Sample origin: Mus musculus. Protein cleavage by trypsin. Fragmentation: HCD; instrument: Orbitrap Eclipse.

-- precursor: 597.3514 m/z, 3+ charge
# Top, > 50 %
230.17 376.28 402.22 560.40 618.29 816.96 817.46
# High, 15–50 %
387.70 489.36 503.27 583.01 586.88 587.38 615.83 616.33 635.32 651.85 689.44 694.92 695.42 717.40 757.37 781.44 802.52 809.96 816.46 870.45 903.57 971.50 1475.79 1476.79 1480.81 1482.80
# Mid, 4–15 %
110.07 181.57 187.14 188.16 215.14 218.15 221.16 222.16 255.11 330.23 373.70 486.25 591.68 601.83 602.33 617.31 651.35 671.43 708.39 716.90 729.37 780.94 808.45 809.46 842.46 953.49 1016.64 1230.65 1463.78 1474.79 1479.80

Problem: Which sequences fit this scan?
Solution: {"(+229.16)-GDTDRLTLEALK(+229.16)": "almost certain"}

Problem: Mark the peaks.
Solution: 376.28: y1; 489.36: y2; 560.40: y3; 689.44: y4; 802.52: y5; 903.57: y6; 586.88: y8 2+; 694.92: y10 2+; 402.22: b2; 503.27: b3; 618.29: b4; 387.70: b5 2+; 1230.65: b9; 615.83: b9 2+; 651.35: b10 2+; 671.43: y4-H2O; 757.37: b5-NH3; 870.45: b6-NH3; 971.50: b7-NH3; 486.25: b7-NH3 2+; 187.14: int LT-CO; 215.14: int LT; 230.17: cleaved tag; 587.38: y8 2+ iso1; 616.33: b9 2+ iso1; 651.85: b10 2+ iso1; 695.42: y10 2+ iso1

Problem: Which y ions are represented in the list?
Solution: y1, y2, y3, y4, y5, y6, y8 and y10.

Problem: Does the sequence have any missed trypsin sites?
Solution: The chain stayed uncut after R5, which makes 1.

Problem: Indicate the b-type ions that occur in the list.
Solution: b2, b3, b4, b5, b9 and b10.